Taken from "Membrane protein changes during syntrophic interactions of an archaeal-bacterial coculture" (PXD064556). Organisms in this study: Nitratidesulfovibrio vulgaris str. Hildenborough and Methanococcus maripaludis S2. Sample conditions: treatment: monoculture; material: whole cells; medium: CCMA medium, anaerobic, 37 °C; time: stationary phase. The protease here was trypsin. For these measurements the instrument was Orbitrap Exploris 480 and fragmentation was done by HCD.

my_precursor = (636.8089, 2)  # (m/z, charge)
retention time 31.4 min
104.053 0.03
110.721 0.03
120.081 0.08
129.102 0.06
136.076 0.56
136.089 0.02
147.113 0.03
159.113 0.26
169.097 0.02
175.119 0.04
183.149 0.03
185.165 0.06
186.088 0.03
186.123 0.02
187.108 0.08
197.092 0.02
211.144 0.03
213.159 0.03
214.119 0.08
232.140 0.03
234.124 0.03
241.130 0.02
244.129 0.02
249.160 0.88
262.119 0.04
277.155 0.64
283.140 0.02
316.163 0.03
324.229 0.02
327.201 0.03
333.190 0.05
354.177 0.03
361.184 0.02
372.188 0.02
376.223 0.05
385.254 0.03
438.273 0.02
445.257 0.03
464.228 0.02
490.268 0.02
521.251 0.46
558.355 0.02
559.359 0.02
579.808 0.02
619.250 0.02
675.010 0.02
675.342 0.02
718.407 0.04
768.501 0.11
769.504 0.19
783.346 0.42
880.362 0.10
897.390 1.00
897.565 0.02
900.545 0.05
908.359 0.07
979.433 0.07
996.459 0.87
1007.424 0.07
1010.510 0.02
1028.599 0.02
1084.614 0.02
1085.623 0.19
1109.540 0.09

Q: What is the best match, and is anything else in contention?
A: YLVNFDGMTGR
ID confidence: secure

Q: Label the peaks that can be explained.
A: 175.119 y1, 232.140 y2, 333.190 y3, 464.228 y4, 521.251 y5, 783.346 y7, 897.390 y8, 996.459 y9, 1109.540 y10, 277.155 b2, 376.223 b3, 490.268 b4, 316.163 y3-17, 619.250 y6-17, 880.362 y8-17, 979.433 y9-17, 249.160 a2, 185.165 int. LV-28, 186.123 int. VN-28, 213.159 int. LV, 214.119 int. VN, 234.124 int. NF-28, 262.119 int. NF, 327.201 int. LVN, 104.053 imm. M, 120.081 imm. F, 136.076 imm. Y

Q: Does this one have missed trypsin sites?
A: Zero.

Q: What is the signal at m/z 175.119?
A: The ion y1 accounts for m/z 175.119: the last residue (R), charge 1+.

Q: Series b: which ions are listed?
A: b2, b3 and b4.